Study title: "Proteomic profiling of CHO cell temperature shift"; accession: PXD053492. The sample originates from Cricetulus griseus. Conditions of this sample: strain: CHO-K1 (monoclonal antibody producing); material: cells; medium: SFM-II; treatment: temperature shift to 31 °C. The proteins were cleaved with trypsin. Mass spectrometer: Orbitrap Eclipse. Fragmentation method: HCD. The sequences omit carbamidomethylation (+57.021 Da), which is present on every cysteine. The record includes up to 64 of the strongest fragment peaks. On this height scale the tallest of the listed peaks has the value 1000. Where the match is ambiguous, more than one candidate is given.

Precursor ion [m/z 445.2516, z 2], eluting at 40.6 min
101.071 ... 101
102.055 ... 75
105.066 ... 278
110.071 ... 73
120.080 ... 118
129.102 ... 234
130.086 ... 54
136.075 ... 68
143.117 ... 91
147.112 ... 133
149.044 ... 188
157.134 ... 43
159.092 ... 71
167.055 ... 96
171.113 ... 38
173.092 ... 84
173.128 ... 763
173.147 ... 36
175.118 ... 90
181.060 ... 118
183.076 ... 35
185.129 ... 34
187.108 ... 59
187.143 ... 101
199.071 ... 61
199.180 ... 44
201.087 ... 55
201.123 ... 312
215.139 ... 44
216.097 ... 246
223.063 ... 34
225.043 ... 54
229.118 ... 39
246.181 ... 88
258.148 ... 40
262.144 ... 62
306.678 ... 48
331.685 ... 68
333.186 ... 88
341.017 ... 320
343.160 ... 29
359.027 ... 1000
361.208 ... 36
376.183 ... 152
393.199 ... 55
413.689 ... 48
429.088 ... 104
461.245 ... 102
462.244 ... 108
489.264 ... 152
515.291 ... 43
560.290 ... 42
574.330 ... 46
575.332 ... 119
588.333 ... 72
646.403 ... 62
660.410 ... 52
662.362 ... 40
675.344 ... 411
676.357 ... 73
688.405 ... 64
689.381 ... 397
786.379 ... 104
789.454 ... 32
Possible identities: {"TVTGGLDVK": 0.99}
PTMs: none; Molecular formula: C38H68N10O14; Matched intensity: 30%; Bond coverage: 5 of 8; Observed mass: 888.489 Da; Order not fixed by the main ion series: T1-V2, G4-L6
Ions assigned:
147.112: y1+
246.181: y2+
361.208: y3+
588.333: y6+
689.381: y7+
201.123: b2+
129.102: y1-H2O+
130.086: y1-NH3+
173.128: a2+
216.097: int(TGG)
343.160: int(GGLD)